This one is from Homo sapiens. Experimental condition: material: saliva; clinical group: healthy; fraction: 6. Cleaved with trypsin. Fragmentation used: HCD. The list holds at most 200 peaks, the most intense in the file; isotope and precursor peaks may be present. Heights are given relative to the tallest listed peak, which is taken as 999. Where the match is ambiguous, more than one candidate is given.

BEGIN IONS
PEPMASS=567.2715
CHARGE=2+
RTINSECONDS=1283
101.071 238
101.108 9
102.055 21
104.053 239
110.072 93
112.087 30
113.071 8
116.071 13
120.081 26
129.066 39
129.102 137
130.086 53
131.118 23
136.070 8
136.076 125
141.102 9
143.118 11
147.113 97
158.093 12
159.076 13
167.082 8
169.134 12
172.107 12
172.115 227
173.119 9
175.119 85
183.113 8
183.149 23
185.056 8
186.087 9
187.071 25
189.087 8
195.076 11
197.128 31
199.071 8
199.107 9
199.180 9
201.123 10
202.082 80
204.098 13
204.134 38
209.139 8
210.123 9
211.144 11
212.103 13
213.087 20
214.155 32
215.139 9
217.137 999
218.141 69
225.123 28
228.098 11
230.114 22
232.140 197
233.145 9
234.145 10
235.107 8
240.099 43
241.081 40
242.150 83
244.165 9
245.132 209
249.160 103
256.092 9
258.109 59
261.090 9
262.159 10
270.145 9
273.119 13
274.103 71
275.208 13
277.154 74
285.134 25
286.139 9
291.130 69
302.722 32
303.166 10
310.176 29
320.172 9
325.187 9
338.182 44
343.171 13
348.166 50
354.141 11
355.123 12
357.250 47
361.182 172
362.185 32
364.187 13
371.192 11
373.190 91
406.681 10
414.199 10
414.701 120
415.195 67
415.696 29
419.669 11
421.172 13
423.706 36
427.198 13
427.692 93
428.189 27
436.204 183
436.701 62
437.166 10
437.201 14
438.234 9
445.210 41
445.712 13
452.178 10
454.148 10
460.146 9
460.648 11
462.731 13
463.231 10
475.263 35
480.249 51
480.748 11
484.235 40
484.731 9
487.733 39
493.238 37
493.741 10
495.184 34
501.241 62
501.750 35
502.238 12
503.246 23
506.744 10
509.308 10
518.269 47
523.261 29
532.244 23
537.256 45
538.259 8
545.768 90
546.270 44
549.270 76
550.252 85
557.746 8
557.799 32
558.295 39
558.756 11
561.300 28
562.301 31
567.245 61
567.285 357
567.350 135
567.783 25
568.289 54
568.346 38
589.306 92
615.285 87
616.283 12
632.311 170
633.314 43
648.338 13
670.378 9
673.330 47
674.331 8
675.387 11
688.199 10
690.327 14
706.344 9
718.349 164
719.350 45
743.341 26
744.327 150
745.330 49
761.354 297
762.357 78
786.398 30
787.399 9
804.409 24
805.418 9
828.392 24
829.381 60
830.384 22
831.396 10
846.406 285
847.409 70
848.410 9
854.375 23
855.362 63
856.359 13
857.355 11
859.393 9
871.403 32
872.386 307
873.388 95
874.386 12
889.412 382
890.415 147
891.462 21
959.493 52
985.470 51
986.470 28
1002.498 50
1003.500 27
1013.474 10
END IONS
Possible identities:
1. MLQENR[Deamidated]EGR - secure
Theoretical neutral mass: 1132.5295 Da
Mass error: -0.9 ppm
Share of listed intensity explained: 50%
From protein: PDZ and LIM domain protein 2 (PDLIM2, Q96JY6)
Protein's organism: Homo sapiens
Stretches of unproven order: none
Ion assignments:
a2	217.137
y7	889.412
y7-NH3	872.386
y6	761.354
Imm-M	104.053
Imm-Q	101.071
b2	245.132
y2	232.140
y7-H2O²⁺	436.204
y3	361.182
y5	632.311
y6-NH3	744.327
y7 isotope	890.415
y7-NH3 isotope	873.388
b3	373.190
y5-NH3	615.285
y1	175.119
LQ internal	242.150
y6 isotope	762.357
a2 isotope	218.141
y4-NH3	501.241
QE internal	258.109
y8-NH3	985.470
y8	1002.498
y6-NH3 isotope	745.330
y4	518.269
QE-H2O internal	240.099
y5 isotope	633.314
y7²⁺	445.210
y8-NH3²⁺	493.238
y8²⁺	501.750
y7-H2O	871.403
y3 isotope	362.185
LQ-CO internal	214.155
Imm-R-NH3	112.087
y8-NH3 isotope	986.470
y8 isotope	1003.500
y6-H2O	743.341
EG internal	187.071
QE-CO internal	230.114
Imm-E	102.055
y7²⁺ isotope	445.712
EG-CO internal	159.076
y3-H2O	343.171
y5-NH3 isotope	616.283
b4	502.238
y1-NH3	158.093
y7-NH3 2nd isotope	874.386
precursor-NH3²⁺	558.756
LQE internal	371.192
y8-NH3²⁺ isotope	493.741
y2 isotope	233.145